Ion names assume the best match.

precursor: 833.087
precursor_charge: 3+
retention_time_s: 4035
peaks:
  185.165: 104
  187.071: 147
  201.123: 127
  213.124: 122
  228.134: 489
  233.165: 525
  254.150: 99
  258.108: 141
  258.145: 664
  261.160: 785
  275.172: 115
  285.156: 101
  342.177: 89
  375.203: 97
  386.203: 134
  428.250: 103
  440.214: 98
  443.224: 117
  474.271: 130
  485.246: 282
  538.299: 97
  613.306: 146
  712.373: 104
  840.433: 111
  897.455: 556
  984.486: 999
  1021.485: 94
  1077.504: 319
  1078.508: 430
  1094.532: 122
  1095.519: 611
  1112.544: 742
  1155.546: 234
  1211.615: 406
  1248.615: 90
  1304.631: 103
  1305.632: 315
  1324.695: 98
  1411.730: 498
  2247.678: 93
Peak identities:
y4 485.246
y5 +Q 613.306
y6 +V 712.373
y8 +GA 840.433
y9 +G 897.455
y10 +S 984.486
y11 +Q 1112.544
y12 +V 1211.615
y13 +L 1324.695
y14 +S 1411.730
b3 +TGV 258.145
b4 +Q 386.203
b5 +G 443.224
y11-H2O 1094.532
y11-NH3 1095.519
b6-H2O 538.299
b12-H2O 1155.546
int(GE) 187.071
int(IS) 201.123
int(VQ) 228.134
int(GEA) 258.108
int(GVQ) 285.156
int(GVQG) 342.177
int(SLVQ) 428.250
Possible identities:
#1 TGVQGLGEAC[Carbamidomethyl]ISLVQSGGAVQSNHK | 0.99
Formula: C103H173N33O37S; Cleavages seen: 13 of 24; Measured neutral mass: 2496.239 Da

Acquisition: Protein digestion was performed with trypsin. Analysis was carried out on Q Exactive.